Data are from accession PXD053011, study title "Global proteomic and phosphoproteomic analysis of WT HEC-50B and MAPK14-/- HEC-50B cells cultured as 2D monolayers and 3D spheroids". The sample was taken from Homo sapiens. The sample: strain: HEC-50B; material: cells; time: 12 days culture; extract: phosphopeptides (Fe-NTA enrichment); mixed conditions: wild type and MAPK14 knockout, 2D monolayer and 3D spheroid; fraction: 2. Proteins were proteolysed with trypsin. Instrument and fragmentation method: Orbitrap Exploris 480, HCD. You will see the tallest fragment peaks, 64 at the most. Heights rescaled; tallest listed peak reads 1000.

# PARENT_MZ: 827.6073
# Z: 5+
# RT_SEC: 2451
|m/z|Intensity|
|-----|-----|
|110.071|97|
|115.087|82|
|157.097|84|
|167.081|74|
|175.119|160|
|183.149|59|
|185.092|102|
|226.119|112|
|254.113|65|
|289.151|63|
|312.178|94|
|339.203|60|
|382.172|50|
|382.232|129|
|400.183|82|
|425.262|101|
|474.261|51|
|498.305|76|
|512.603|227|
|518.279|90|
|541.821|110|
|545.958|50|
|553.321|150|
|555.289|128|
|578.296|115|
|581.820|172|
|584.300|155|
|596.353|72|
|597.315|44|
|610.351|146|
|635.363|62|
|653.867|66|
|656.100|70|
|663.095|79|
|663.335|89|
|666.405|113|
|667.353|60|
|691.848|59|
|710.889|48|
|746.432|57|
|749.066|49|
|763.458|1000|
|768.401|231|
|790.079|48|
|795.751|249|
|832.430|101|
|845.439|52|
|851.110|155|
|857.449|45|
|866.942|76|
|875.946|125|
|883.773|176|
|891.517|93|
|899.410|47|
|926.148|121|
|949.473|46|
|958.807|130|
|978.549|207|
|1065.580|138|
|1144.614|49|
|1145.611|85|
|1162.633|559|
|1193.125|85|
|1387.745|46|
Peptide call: [TMTpro]-K[TMTpro]EESHSNDQS[Phospho]PQIRASPS[Phospho]PQPSSQPLQIHR, 0.50 / [TMTpro]-K[TMTpro]EESHSNDQSPQIRAS[Phospho]PS[Phospho]PQPSSQPLQIHR, 0.40 / [TMTpro]-K[TMTpro]EESHSNDQS[Phospho]PQIRAS[Phospho]PSPQPSSQPLQIHR, 0.05
The site of the modification is ambiguous.
Taxon: Homo sapiens
Interpreted peaks under the best match:
imm H	110.071
internal SP-28	157.097
internal SP-18	167.081
y1	175.119
internal SP	185.092
internal PQ	226.119
y2	312.178
internal PQI	339.203
y6^2	382.232
internal QPSS	400.183
y3	425.262
b7^3	474.261
b3^2	498.305
b8^3	512.603
b4^2	541.821
y4	553.321
b9^3	555.289
y10^2	581.820
b5^2	610.351
b6^2	653.867
y5	666.405
b7^2	710.889
y6-17	746.432
y6	763.458
b8^2	768.401
b9^2	832.430
b10-98^2	866.942
y7	891.517
y8	978.549
y9	1065.580
y10-18	1144.614
y10-17	1145.611
y10	1162.633
b16-98^2	1193.125
y12	1387.745